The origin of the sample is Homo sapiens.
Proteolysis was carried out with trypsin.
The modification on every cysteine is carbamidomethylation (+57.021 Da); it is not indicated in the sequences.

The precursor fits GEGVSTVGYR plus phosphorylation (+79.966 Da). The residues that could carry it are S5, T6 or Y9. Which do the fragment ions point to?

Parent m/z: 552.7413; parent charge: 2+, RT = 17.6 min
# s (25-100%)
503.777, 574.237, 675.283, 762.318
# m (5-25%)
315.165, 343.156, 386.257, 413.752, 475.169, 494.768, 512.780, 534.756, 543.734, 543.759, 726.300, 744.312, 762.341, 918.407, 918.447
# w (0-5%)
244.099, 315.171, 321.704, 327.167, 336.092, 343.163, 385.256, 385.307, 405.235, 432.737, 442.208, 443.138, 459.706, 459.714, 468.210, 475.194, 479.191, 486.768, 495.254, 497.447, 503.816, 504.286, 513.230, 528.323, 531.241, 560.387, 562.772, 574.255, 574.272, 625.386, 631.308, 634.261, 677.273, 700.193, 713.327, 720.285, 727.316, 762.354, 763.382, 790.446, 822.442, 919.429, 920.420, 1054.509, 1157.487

The modified residue is Y9: GEGVSTVGY[Phospho]R. The ion evidence from y3 at 475.169, b6 at 531.241 and y4 at 574.237 matches a modified Y9 and not a modification on T6. Modification at Y9 explains y3 at 475.169, y4 at 574.237 and y5 at 675.283; modification at S5 does not.

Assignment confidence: almost certain, 99%
Fragment ions:
* 315.17 = a4
* 343.16 = b4
* 459.71 = y8^2
* 475.17 = y3
* 513.23 = b6-H2O
* 531.24 = b6
* 543.73 = precursor-H2O^2
* 574.24 = y4
* 675.28 = y5
* 744.31 = y6-H2O
* 762.32 = y6
* 918.41 = y8